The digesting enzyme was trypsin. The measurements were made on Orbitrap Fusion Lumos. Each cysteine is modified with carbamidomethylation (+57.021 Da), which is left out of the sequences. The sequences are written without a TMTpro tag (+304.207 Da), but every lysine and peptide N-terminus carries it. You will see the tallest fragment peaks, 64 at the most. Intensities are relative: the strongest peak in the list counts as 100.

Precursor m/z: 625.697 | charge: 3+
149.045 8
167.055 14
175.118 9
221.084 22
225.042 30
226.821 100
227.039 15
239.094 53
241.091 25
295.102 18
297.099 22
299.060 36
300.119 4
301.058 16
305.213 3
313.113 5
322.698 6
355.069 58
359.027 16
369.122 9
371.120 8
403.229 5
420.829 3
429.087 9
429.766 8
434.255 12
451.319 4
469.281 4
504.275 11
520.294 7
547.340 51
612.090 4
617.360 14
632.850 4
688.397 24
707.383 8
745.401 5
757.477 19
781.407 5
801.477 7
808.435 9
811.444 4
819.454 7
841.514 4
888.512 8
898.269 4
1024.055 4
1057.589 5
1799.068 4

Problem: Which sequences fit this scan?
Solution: ELPLTESLALTIDR
Conf.: confident

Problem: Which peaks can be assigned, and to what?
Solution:
* 175.118 = y1
* 305.213 = whole tag
* 403.229 = y3
* 434.255 = b1
* 504.275 = y4
* 547.340 = b2
* 617.360 = y5
* 688.397 = y6
* 757.477 = b4
* 801.477 = y7
* 888.512 = y8

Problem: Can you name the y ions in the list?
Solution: y1, y3, y4, y5, y6, y7 and y8.

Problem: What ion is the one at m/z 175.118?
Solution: The peak at m/z 175.118 belongs to y1, i.e. the last residue (R), charge 1+.

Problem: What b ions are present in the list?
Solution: b1, b2 and b4.

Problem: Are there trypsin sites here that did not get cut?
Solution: None present.